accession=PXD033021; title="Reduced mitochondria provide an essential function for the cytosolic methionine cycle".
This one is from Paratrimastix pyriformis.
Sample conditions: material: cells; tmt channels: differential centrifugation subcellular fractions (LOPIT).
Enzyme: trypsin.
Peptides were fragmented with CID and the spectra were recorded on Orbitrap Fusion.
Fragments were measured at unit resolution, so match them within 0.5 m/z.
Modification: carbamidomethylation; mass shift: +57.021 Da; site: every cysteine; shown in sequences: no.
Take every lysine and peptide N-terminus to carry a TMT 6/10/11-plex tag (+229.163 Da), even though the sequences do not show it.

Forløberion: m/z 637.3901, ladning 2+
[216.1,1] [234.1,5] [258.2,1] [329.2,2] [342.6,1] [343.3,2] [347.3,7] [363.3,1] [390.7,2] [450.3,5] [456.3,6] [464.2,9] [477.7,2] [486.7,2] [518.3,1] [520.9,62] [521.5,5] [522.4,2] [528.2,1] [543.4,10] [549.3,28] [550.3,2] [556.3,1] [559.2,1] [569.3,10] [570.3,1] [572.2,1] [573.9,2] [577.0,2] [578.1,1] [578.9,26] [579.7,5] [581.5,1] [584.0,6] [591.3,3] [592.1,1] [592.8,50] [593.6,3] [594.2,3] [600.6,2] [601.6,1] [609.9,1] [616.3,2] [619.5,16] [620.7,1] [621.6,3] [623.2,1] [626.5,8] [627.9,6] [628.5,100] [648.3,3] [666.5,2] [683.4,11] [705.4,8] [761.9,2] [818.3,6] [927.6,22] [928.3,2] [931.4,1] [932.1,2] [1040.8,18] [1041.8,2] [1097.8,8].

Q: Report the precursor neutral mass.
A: 1272.766 Da. Working: subtract the proton mass 1.00728 from the m/z, then multiply by 2.

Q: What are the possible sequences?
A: LLLGGPFLGSA, 99%

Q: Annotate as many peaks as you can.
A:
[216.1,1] [?] [234.1,5] [y3] [258.2,1] [?] [329.2,2] [?] [342.6,1] [?] [343.3,2] [?] [347.3,7] [y4] [363.3,1] [?] [390.7,2] [?] [450.3,5] [?] [456.3,6] [b2] [464.2,9] [?] [477.7,2] [?] [486.7,2] [?] [518.3,1] [?] [520.9,62] [?] [521.5,5] [?] [522.4,2] [?] [528.2,1] [?] [543.4,10] [?] [549.3,28] [?] [550.3,2] [?] [556.3,1] [?] [559.2,1] [?] [569.3,10] [b3] [570.3,1] [b3 M+1] [572.2,1] [?] [573.9,2] [?] [577.0,2] [?] [578.1,1] [?] [578.9,26] [?] [579.7,5] [?] [581.5,1] [?] [584.0,6] [?] [591.3,3] [y6] [592.1,1] [?] [592.8,50] [?] [593.6,3] [?] [594.2,3] [?] [600.6,2] [?] [601.6,1] [?] [609.9,1] [?] [616.3,2] [?] [619.5,16] [?] [620.7,1] [?] [621.6,3] [?] [623.2,1] [?] [626.5,8] [b4] [627.9,6] [?] [628.5,100] [p-H2O++] [648.3,3] [y7] [666.5,2] [?] [683.4,11] [b5] [705.4,8] [y8] [761.9,2] [?] [818.3,6] [y9] [927.6,22] [b7] [928.3,2] [?] [931.4,1] [?] [932.1,2] [?] [1040.8,18] [b8] [1041.8,2] [b8 M+1] [1097.8,8] [b9].

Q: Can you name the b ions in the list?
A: b2, b3, b4, b5, b7, b8 and b9.